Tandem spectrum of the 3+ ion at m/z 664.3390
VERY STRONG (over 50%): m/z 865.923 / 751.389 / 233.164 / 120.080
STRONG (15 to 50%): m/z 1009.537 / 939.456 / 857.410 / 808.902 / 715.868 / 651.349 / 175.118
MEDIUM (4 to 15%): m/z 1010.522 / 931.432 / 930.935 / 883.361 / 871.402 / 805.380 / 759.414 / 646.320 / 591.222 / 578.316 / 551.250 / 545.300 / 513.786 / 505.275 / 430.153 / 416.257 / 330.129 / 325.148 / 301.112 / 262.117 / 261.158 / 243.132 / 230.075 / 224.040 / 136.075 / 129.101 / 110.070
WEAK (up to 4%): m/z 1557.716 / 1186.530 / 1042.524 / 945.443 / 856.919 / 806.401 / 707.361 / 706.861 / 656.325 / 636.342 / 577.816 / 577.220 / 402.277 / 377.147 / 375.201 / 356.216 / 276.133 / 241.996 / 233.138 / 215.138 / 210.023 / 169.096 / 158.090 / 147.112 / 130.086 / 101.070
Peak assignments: Imm-Q = 101.070, Imm-F = 120.080, y1-NH3 = 158.090, y1 = 175.118, int(EL-CO) = 215.138, int(ND) = 230.075, a2 = 233.164, int(EL) = 243.132, b2 = 261.158, int(FN) = 262.117, int(FQ) = 276.133, int(NDA) = 301.112, b3 = 375.201, y3 = 416.257, int(NDAE) = 430.153, y8-NH3²⁺ = 505.275, y8²⁺ = 513.786, y4 = 545.300, y9²⁺ = 577.816, y9²⁺ 13C = 578.316, y10²⁺ = 651.349, y11-H2O²⁺ = 706.861, y11-NH3²⁺ = 707.361, y11²⁺ = 715.868, y12²⁺ = 751.389, y13²⁺ = 808.902, y14-H2O²⁺ = 856.919, y14-NH3²⁺ = 857.410, y14²⁺ = 865.923, y15-NH3²⁺ = 930.935, y15-NH3²⁺ 13C = 931.432, y15²⁺ = 939.456, y8-NH3 = 1009.537, b13-H2O = 1557.716
Proposed sequence: LFNDAEFQPLRDELQR (99%)
Modifications: none
Calculated monoisotopic mass: 1989.9908 Da
Error: +2.2 ppm
Matched intensity: 82%
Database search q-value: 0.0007
Precursor neutral mass: 1989.995 Da

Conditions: The digest was prepared with trypsin. Data acquired on Q Exactive HF.